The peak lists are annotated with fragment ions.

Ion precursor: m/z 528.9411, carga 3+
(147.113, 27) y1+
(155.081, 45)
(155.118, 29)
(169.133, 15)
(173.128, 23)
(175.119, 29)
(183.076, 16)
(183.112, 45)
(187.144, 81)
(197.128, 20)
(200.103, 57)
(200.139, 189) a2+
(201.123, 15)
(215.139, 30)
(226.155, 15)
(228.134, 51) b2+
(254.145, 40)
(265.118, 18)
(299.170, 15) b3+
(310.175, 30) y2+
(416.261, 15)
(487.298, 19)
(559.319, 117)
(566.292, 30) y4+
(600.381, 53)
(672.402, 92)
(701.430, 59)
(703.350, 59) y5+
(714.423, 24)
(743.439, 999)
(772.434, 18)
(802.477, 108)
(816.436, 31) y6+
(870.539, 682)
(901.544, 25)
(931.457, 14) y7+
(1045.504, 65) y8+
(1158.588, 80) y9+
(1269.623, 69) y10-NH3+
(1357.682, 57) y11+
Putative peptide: NLAQLNDIHQQYK
Confidence in the match: 99%
Modifications: none; Calculated monoisotopic mass: 1583.8056 Da; Organism: Mus musculus; Residues the ladder does not order: N1-L2

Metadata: The biological source of the sample is Mus musculus. Desthiobiotinylated in vitro transcribed RNA probes on streptavidin beads incubated with differentiated CAD or N2a cell lysate; eluates TCA-precipitated, microwave-assisted trypsin digestion; nanoAcquity UPLC with Q Exactive, HCD; MaxQuant label-free. Sample details: material: RNA pull-down eluate from differentiated neuronal cell lysate; extract: desthiobiotinylated RNA affinity purification. Protein digestion was performed with trypsin. Mass spectrometer used: Q Exactive HF. Peaks come from MaxQuant's processed lists, in which most multiply charged fragments are given as 1+.